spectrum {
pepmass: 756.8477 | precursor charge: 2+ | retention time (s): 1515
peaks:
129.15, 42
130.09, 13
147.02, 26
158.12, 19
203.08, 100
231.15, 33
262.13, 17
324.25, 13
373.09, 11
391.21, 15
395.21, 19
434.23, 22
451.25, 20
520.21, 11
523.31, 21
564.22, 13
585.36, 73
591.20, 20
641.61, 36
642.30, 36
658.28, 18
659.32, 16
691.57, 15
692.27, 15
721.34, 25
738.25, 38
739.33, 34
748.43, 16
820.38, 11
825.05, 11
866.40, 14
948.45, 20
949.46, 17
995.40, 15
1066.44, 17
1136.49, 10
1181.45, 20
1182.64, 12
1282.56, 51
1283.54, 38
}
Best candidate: MVTDAEKFAEEDK, 0.99
Formula: C64H101N15O25S | Theoretical neutral mass: 1511.6814 Da | Share of listed intensity explained: 57% | Backbone bonds with an ion: 12 of 12 | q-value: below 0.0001 | Order taken from the database: none
Annotated peaks:
147.02: y1
262.13: y2
391.21: y3
520.21: y4
591.20: y5
738.25: y6
866.40: y7
995.40: y8
1066.44: y9
1181.45: y10
1282.56: y11
641.61: y11²⁺
691.57: y12²⁺
231.15: b2
129.15: y1-H2O
373.09: y3-H2O
721.34: y6-NH3
203.08: a2
1182.64: y10 M+1
1283.54: y11 M+1

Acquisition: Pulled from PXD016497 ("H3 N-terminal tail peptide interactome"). The sample material stems from Xenopus laevis. Conditions of this sample: material: egg extract; extract: biotinylated H3.3 N-terminal tail peptide pull-down, streptavidin beads. The enzyme used for digestion was trypsin. Spectra were recorded on Orbitrap Fusion using HCD fragmentation. Fragment m/z values are accurate only to about 0.5.